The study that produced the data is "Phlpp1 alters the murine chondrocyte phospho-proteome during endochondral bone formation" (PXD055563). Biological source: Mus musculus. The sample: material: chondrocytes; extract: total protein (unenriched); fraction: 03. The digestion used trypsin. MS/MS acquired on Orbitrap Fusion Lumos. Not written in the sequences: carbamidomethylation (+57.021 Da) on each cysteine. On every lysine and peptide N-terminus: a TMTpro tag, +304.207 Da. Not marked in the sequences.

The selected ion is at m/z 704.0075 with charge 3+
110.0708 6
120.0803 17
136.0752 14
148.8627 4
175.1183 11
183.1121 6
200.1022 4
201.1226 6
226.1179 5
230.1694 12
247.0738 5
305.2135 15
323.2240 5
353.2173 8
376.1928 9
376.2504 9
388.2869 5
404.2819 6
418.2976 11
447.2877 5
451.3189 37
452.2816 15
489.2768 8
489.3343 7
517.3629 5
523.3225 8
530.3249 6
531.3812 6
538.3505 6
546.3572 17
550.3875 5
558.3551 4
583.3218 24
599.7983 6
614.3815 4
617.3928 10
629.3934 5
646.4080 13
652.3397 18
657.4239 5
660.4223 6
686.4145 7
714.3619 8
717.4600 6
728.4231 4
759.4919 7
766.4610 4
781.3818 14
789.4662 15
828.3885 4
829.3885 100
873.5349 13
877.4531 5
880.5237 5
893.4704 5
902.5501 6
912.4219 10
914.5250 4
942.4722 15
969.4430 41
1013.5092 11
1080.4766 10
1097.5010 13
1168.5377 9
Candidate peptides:
- FMMDIAQGMEYLSNR, 0.99
PTMs: only the fixed ones
Monoisotopic mass: 2109.0018 Da
Bond coverage: 13 of 14
From protein: Tyrosine-protein kinase Mer (Mertk, Q60805)
Residues: 698-712
Fragment annotation:
120.0803 → imm(F)
136.0752 → imm(Y)
175.1183 → y1
183.1121 → int LS-H2O
200.1022 → int AQ
201.1226 → int LS
247.0738 → int MD
305.2135 → tag ion
376.1928 → y3
452.2816 → b1
489.2768 → y4
583.3218 → b2
652.3397 → y5
714.3619 → b3
781.3818 → y6
829.3885 → b4
912.4219 → y7
942.4722 → b5
969.4430 → y8
1013.5092 → b6
1080.4766 → y9-NH3
1097.5010 → y9
1168.5377 → y10
Likely co-fragmented peptide: ILEEIQDSLSEVK/3 at m/z 704.41, with y1 451.3189, b2 531.3812, y2 550.3875, b3 660.4223, y4 766.4610, b4 789.4662, b5 902.5501